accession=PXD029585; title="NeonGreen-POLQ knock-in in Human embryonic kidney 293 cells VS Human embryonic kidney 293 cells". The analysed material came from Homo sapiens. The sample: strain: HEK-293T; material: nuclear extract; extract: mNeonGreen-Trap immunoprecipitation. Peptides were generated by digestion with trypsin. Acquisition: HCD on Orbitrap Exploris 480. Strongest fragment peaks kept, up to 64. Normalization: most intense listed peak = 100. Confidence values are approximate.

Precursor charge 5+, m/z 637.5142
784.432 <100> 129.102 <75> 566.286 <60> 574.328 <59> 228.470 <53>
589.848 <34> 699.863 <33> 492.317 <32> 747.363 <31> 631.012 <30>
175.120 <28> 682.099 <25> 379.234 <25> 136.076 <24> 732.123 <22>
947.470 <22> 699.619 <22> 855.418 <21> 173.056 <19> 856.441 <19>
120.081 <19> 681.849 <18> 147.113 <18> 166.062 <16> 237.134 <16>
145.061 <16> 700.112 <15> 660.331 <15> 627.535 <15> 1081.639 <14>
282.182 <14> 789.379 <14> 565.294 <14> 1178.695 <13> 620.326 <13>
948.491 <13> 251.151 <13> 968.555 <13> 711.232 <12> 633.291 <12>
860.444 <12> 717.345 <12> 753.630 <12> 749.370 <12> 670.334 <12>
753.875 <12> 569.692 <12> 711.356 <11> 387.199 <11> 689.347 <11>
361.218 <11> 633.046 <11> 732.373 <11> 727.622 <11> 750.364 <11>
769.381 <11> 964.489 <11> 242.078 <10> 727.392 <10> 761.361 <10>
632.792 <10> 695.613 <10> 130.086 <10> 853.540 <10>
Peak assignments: y_1 +R 175.120, y_3 +PD 387.199, y_6 +TAT 660.331, y_7 +S 747.363, y_8 +I 860.444, y_13(2+) 670.334, y_15(2+) +AS 749.370, b_2 +DG 173.056, b_3-18 242.078, a_2 145.061, immonium Y 136.076
Call: DGSEAYRPGTTQRVPAASPSAHSISTATPDR
Conf.: 90%
Modifications: none | Chemical formula: C132H211N43O49 | Precursor error: +0.2 ppm | Share of listed intensity explained: 15% | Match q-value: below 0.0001 | Organism: Homo sapiens | Residues whose order the peaks leave open: D1-G2, S3-A16, A17-S18, P19-S23, T26-T28, P29-D30